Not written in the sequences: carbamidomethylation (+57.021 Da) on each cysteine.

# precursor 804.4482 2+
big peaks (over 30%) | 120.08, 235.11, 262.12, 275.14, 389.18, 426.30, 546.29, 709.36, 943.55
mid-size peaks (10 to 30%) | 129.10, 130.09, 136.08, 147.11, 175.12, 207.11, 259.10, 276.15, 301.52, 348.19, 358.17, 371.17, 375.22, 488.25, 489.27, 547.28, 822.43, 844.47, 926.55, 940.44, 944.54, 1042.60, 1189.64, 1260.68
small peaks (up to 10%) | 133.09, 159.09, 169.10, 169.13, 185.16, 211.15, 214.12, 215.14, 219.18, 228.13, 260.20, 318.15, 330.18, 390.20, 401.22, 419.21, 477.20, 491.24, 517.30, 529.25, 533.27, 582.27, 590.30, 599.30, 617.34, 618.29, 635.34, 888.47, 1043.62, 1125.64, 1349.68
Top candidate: SFLAM[Oxidation]VVDIVQELK
Match confidence: 99%
Mods: oxidation on M5
Chemical formula: C73H122N16O22S
Matched intensity: 30%
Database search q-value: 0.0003
Species: Homo sapiens
Fragment matches:
- 147.11: y1
- 260.20: y2
- 517.30: y4
- 844.47: y7
- 943.55: y8
- 1042.60: y9
- 1189.64: y10
- 1260.68: y11
- 235.11: b2
- 348.19: b3
- 129.10: y1-H2O
- 130.09: y1-NH3
- 330.18: b3-H2O
- 401.22: b4-H2O
- 207.11: a2
- 120.08: Imm-F

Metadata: Source organism: Homo sapiens. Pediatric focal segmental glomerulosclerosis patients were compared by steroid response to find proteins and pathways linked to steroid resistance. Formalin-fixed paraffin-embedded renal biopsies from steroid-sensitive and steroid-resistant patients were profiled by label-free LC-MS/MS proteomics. Conditions of this sample: material: kidney biopsy, formalin-fixed paraffin-embedded; clinical group: focal segmental glomerulosclerosis (children). The protease here was trypsin. The spectra come from Q Exactive HF, and fragmentation was by HCD.